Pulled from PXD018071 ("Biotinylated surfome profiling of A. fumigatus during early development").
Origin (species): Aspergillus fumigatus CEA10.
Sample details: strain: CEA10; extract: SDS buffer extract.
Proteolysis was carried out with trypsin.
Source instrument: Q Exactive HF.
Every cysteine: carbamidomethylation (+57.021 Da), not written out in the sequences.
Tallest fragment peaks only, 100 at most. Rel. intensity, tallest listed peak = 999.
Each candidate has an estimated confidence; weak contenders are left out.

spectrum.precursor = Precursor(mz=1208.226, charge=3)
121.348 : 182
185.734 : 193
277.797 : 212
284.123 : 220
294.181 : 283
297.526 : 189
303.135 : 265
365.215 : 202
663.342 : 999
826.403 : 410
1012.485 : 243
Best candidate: SVENVTPADPANPDSM[Oxidation]EVISQEAGGVWYPNSAFK [uncertain, 60%]; else none of these [uncertain, 40%]
Neutral mass: 3621.656 Da
Labelled peaks: 284.123 [PAD internal] | 294.181 [y2] | 365.215 [y3] | 663.342 [y6] | 826.403 [y7] | 1012.485 [y8]